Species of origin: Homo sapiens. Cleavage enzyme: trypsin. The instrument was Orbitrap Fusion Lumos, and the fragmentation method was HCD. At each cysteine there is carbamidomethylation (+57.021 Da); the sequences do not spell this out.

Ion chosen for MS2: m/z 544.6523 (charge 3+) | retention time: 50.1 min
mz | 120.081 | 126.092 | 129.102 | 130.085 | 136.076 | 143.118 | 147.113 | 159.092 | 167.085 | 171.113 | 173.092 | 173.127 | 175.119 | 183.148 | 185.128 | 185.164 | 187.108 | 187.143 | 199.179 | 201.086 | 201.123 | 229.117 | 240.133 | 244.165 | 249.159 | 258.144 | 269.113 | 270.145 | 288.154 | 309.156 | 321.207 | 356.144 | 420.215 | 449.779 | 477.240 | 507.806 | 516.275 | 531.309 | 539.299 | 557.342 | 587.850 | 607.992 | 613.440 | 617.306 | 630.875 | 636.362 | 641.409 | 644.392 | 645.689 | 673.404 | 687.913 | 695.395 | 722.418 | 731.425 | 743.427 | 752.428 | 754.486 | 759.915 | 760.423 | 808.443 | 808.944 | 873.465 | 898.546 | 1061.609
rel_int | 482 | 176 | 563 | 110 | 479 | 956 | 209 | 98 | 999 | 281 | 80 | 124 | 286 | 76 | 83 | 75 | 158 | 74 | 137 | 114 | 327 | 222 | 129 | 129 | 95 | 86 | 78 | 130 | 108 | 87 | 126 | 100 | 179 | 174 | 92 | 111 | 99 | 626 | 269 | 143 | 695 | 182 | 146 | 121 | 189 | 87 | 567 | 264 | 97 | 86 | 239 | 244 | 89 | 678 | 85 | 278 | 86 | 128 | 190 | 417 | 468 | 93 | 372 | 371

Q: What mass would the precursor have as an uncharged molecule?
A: The calculation (m/z − 1.00728) × 3 returns 1630.935 Da.

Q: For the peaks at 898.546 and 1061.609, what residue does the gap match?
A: Between the peaks lies a gap of 163.063, matching tyrosine (Y), for which the residue mass is 163.063.

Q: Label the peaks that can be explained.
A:
* 175.119 = y1 +R
* 641.409 = y6
* 321.207 = y6^2
* 754.486 = y7 +I
* 898.546 = y9 +GS
* 449.779 = y9^2
* 1061.609 = y10 +Y
* 531.309 = y10^2
* 587.850 = y11^2 +L
* 644.392 = y12^2 +L
* 687.913 = y13^2 +S
* 731.425 = y14^2 +S
* 171.113 = b2 +GL
* 258.144 = b3 +S
* 722.418 = y14-18^2
* 240.133 = b3-18
* 143.118 = a2
* 173.127 = internal LS-28
* 201.123 = internal LS
* 270.145 = internal LSS-18
* 288.154 = internal LSS
* 136.076 = immonium Y

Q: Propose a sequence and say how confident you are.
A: GLSSLLYGSIPKAAVR (confident, 99%)

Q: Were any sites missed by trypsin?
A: The chain stayed uncut after K12, which makes 1.

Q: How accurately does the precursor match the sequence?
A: Calculated m/z: 544.6542; error: -3.4 ppm.

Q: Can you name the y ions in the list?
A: y1, y6, y7, y9, y10, y11, y12, y13 and y14.